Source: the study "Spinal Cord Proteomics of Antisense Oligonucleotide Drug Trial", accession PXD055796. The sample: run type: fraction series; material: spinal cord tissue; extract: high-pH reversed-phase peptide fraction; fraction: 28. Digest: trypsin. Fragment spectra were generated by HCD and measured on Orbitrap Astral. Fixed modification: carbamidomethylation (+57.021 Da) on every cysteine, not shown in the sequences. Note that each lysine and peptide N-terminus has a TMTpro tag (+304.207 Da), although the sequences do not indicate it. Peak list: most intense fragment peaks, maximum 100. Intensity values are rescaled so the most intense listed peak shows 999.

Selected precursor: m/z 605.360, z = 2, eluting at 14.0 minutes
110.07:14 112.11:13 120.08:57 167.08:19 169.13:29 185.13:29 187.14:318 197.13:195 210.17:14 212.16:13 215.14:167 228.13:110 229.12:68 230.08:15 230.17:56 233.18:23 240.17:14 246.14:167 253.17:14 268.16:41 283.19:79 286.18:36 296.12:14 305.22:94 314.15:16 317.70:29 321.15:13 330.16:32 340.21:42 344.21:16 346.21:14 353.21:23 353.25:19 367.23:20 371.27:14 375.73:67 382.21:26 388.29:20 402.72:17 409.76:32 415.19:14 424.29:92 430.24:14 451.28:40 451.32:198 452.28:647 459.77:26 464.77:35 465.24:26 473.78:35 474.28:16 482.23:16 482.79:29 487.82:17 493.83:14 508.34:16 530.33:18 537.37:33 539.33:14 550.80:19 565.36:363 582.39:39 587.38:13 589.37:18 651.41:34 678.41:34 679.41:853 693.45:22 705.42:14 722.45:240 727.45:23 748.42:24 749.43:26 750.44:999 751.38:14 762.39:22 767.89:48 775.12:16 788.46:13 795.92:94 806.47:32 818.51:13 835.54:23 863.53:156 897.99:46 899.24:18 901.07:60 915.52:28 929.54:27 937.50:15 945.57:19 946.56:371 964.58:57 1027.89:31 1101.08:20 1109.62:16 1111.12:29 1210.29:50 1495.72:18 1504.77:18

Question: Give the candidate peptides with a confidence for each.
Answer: FLNALTLN
How sure: firm
Close rivals: none

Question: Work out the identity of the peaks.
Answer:
750.44,b4
679.41,b3
452.28,b1
946.56,b6-H2O
565.36,b2
187.14,LT-CO internal
722.45,a4
197.13,LT-H2O internal
246.14,y2
215.14,LT internal
863.53,b5
228.13,y2-H2O
305.22,whole tag
424.29,a1
229.12,y2-NH3
120.08,immonium F
964.58,b6
268.16,ALT-H2O internal
286.18,ALT internal
651.41,a3
537.37,a2
330.16,y3-NH3
185.13,AL internal
835.54,a5

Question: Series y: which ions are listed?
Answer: y2.

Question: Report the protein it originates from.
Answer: 3-hydroxyisobutyryl-CoA hydrolase, mitochondrial (HIBCH, Q6NVY1), residues 56 to 63.

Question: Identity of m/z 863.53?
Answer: Ion: b5. m/z: 863.53. Corresponds to the first 5 residues (FLNAL), charge 1+.

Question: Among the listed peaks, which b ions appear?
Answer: b1, b2, b3, b4, b5 and b6.